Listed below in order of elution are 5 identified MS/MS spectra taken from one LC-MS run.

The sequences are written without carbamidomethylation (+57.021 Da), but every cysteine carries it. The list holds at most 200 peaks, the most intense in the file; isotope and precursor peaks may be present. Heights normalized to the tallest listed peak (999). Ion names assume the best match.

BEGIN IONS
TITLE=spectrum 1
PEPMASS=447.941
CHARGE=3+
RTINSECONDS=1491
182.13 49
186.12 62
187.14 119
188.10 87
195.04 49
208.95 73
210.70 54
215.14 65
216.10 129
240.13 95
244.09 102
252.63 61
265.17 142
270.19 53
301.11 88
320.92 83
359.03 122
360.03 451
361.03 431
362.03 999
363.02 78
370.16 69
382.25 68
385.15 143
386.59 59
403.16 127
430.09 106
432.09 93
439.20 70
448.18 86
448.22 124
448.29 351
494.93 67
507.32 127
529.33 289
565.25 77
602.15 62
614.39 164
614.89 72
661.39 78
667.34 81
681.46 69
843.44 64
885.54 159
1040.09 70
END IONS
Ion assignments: 529.33 -> y5; 265.17 -> y5++; 885.54 -> y8; 507.32 -> y9++; 614.39 -> y11++; 216.10 -> b2; 188.10 -> a2; 614.89 -> y11++ M+1
Candidate sequences:
1. NTIKVEKPATLK 0.90

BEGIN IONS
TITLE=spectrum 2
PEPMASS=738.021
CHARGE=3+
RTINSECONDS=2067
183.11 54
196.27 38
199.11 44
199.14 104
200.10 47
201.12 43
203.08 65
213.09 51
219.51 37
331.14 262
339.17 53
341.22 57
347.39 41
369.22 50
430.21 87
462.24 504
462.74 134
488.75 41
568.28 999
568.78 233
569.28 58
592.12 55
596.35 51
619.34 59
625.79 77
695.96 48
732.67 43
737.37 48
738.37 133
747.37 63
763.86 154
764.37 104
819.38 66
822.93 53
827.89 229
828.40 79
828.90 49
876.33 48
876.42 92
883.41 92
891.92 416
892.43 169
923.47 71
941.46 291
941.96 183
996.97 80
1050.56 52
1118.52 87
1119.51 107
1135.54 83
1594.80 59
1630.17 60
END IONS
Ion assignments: 923.47 -> y7; 462.24 -> y7++; 1135.54 -> y9; 568.28 -> y9++; 625.79 -> y10++; 763.86 -> y12++; 827.89 -> y13++; 891.92 -> y14++; 941.46 -> y15++; 203.08 -> b2; 331.14 -> b3; 430.21 -> b4; 1118.52 -> y9-NH3; 819.38 -> y13-NH3++; 883.41 -> y14-NH3++; 996.97 -> y16-NH3++; 200.10 -> internal-AQ; 213.09 -> internal-DP; 462.74 -> y7++ M+1; 568.78 -> y9++ M+1; 569.28 -> y9++ M+2; 764.37 -> y12++ M+1; 828.40 -> y13++ M+1; 828.90 -> y13++ M+2; 892.43 -> y14++ M+1; 941.96 -> y15++ M+1
Candidate sequences:
1. MAQVQQYLDPDTREQYAR 0.90

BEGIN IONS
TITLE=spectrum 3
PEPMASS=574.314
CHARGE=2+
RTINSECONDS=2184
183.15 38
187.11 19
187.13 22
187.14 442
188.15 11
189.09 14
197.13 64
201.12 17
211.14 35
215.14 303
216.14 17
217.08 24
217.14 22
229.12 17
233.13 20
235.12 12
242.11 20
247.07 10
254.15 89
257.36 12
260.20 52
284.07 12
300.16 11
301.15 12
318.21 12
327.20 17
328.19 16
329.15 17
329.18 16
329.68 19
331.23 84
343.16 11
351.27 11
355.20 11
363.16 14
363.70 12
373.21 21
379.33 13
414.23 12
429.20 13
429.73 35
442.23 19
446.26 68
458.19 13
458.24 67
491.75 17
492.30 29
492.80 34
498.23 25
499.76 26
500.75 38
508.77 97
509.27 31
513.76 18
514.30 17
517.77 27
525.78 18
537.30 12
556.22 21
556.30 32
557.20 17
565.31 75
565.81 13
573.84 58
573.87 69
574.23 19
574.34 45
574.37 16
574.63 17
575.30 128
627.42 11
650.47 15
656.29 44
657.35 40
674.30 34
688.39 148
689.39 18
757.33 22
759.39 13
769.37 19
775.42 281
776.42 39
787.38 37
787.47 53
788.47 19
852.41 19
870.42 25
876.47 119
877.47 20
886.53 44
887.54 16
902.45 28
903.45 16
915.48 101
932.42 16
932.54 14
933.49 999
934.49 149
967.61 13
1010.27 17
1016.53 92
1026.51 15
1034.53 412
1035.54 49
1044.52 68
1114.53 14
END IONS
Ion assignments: 260.20 -> y2; 331.23 -> y3; 446.26 -> y4; 688.39 -> y6; 775.42 -> y7; 876.47 -> y8; 933.49 -> y9; 1034.53 -> y10; 517.77 -> y10++; 215.14 -> b2; 373.21 -> b4; 429.73 -> y8-H2O++; 915.48 -> y9-H2O; 458.24 -> y9-H2O++; 1016.53 -> y10-H2O; 508.77 -> y10-H2O++; 197.13 -> b2-H2O; 254.15 -> b3-H2O; 355.20 -> b4-H2O; 442.23 -> b5-H2O; 870.42 -> b9-H2O; 187.14 -> a2; 565.31 -> precursor-H2O++; 189.09 -> internal-TS; 201.12 -> internal-SL; 300.16 -> internal-DAL; 429.20 -> internal-LEDA; 188.15 -> a2 M+1; 216.14 -> b2 M+1; 509.27 -> y10-H2O++ M+1; 565.81 -> precursor-H2O++ M+1; 689.39 -> y6 M+1; 776.42 -> y7 M+1; 877.47 -> y8 M+1; 934.49 -> y9 M+1; 1035.54 -> y10 M+1
Candidate sequences:
1. LTGTSLEDALK 0.99

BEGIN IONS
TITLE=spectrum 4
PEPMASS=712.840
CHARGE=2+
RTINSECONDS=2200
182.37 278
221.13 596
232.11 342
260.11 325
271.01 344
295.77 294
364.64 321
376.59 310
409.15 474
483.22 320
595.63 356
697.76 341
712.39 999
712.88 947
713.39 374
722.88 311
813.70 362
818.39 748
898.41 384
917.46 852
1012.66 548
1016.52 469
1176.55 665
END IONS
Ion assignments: 818.39 -> y7; 917.46 -> y8; 1016.52 -> y9; 1176.55 -> y10; 409.15 -> b3; 221.13 -> a2; 232.11 -> internal-CV-CO; 260.11 -> internal-CV
Candidate sequences:
1. TFCVVADDLQEK 0.90

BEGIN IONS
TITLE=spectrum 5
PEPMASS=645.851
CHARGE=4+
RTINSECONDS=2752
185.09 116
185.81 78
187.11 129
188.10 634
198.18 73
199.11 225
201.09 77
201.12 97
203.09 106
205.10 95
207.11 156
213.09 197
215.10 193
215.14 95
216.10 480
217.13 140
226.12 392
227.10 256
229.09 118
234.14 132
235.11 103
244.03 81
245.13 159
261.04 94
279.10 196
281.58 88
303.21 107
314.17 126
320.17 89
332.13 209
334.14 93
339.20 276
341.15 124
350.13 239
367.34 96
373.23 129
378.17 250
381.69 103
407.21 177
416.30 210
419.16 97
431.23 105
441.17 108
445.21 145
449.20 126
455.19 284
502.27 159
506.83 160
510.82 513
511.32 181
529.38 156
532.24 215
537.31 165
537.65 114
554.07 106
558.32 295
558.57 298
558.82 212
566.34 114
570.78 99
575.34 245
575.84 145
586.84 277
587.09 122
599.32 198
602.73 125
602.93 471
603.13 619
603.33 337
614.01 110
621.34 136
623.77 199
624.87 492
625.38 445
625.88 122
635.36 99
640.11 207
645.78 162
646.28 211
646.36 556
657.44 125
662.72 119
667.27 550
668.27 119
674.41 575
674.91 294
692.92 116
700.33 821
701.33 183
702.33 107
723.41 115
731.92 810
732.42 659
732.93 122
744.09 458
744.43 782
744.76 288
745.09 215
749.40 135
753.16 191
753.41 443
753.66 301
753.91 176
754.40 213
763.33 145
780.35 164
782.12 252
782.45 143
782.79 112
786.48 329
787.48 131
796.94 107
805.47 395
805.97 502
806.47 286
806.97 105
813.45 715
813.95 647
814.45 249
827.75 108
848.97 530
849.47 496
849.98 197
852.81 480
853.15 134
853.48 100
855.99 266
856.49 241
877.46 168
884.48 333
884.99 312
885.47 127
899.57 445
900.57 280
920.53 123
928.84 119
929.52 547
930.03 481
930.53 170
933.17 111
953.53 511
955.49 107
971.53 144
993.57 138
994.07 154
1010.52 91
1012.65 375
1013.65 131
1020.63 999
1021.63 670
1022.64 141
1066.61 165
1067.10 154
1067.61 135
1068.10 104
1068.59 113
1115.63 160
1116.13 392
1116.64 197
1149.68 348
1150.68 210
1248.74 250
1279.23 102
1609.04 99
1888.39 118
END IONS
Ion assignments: 234.14 -> y2; 1020.63 -> y9; 510.82 -> y9++; 1149.68 -> y10; 575.34 -> y10++; 1248.74 -> y11; 624.87 -> y11++; 674.41 -> y12++; 731.92 -> y13++; 813.45 -> y14++; 848.97 -> y15++; 1068.59 -> y20++; 203.09 -> b2; 332.13 -> b3; 445.21 -> b4; 532.24 -> b5; 700.33 -> b7; 955.49 -> b10; 566.34 -> y10-H2O++; 723.41 -> y13-NH3++; 1116.13 -> y21-H2O++; 314.17 -> internal-AEI; 350.13 -> internal-AYD; 378.17 -> internal-YDV; 449.20 -> internal-AYDV; 511.32 -> y9++ M+1; 575.84 -> y10++ M+1; 625.38 -> y11++ M+1; 625.88 -> y11++ M+2; 674.91 -> y12++ M+1; 701.33 -> b7 M+1; 702.33 -> b7 M+2; 732.42 -> y13++ M+1; 732.93 -> y13++ M+2; 813.95 -> y14++ M+1; 814.45 -> y14++ M+2; 849.47 -> y15++ M+1; 849.98 -> y15++ M+2; 1021.63 -> y9 M+1; 1022.64 -> y9 M+2; 1116.64 -> y21-H2O++ M+1; 1150.68 -> y10 M+1
Candidate sequences:
1. MAEISPALAAYDVVEPVALRHLSK 0.99

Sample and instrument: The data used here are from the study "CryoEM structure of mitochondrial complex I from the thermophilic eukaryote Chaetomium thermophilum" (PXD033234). The sample was obtained from Thermochaetoides thermophila. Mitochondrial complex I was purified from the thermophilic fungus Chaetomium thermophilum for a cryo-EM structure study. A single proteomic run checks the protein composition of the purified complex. Purified complex I reduced with TCEP, alkylated with IAA, digested on S-Trap, C18 desalted; nanoLC on 50 cm C18 column, 45 min gradient, Orbitrap Fusion Lumos data-dependent HCD. Recorded for this sample: material: purified mitochondrial complex I. Peptides were produced with trypsin as the protease. Which instrument and fragmentation? Orbitrap Fusion Lumos and HCD.